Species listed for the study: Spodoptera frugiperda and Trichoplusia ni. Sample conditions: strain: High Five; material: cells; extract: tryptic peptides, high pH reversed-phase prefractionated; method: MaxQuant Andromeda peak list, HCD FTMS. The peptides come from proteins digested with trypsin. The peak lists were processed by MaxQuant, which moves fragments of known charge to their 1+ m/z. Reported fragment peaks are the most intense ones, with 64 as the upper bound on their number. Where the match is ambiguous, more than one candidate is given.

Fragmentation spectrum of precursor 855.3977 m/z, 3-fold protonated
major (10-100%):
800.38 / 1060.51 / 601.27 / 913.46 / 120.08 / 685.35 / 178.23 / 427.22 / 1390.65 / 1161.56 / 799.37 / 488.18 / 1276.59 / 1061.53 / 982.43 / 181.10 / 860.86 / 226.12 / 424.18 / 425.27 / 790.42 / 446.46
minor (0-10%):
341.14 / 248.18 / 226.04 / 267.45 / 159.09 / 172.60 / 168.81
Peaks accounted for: 425.27 [y3 +HLR] | 685.35 [y5 +ME] | 800.38 [y6 +D] | 913.46 [y7 +L] | 1060.51 [y8 +F] | 1161.56 [y9 +T] | 1276.59 [y10 +D] | 1390.65 [y11 +N] | 488.18 [b4] | 601.27 [b5 +I] | 799.37 [b7 +PT] | 181.10 [b2-CH4SO] | 424.18 [b4-CH4SO] | 427.22 [internal PTLD] | 120.08 [Imm-F]
Leading candidate: M[+15.9949]PNEIPTLDFNDTFLDMEHLR
Confidence: firm
Modified residues: oxidation on M1
Monoisotopic mass: 2563.1723 Da
Error: -0.4 ppm
Share of listed intensity explained: 75%
Bonds covered: 11 of 20
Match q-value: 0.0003